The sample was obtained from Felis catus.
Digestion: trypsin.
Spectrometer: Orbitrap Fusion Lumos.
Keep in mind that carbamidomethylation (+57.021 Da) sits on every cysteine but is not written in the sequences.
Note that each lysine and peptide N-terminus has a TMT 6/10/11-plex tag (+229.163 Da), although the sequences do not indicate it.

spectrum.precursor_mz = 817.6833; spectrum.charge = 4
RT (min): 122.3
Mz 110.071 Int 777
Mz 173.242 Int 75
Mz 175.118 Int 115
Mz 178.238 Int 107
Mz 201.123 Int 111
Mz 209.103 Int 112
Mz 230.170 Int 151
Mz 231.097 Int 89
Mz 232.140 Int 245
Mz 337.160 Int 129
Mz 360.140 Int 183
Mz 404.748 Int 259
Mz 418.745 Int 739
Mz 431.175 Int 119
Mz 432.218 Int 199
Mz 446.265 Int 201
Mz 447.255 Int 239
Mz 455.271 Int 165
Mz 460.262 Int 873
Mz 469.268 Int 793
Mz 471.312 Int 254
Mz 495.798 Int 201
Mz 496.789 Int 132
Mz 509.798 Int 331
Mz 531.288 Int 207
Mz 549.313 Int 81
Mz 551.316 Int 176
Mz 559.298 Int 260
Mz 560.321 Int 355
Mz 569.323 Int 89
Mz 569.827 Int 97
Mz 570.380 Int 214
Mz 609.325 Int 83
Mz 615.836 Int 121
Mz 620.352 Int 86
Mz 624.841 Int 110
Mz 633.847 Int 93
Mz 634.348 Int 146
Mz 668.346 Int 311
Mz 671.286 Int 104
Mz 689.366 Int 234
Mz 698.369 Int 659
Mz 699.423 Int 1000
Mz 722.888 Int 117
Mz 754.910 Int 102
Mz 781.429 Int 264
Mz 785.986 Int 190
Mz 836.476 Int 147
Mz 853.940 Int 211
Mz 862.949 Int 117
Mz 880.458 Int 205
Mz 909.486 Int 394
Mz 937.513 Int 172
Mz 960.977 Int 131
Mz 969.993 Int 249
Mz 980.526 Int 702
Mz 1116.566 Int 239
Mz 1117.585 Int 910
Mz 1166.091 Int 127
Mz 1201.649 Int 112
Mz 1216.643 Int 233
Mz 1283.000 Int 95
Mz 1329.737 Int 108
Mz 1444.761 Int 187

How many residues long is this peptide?
Residue count: 27.

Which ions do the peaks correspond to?
175.118 (y1 +R), 232.140 (y2 +G), 432.218 (y4 +AE), 531.288 (y5 +V), 668.346 (y6 +H), 781.429 (y7 +I), 909.486 (y8 +Q), 980.526 (y9 +A), 1117.585 (y10 +H), 559.298 (y10++), 1216.643 (y11 +V), 1329.737 (y12 +L), 1444.761 (y13 +D), 722.888 (y13++), 880.458 (y16++ +TDV), 1116.566 (y20++), 1166.091 (y21++ +V), 471.312 (b2 +LQ), 570.380 (b3 +V), 699.423 (b4 +E), 836.476 (b5 +H), 418.745 (b5++), 469.268 (b6++ +T), 569.323 (b8++ +VT), 633.847 (b9++ +E), 698.369 (b10++ +E), 754.910 (b11++ +I), 862.949 (b13++ +TD), 969.993 (b15++ +VD), 460.262 (b6-H2O++), 509.798 (b7-H2O++), 560.321 (b8-H2O++), 624.841 (b9-H2O++), 689.366 (b10-H2O++), 853.940 (b13-H2O++), 201.123 (internal-TV), 209.103 (internal-HA), 231.097 (internal-TE), 337.160 (internal-HAQ), 360.140 (internal-TEE), 431.175 (internal-TDVD), 110.071 (H immonium), 230.170 (intact tag), 569.827 (b8++ isotope)

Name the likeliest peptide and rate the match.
{"LQVEHTVTEEITDVDLVHAQIHVAEGR": "99%"}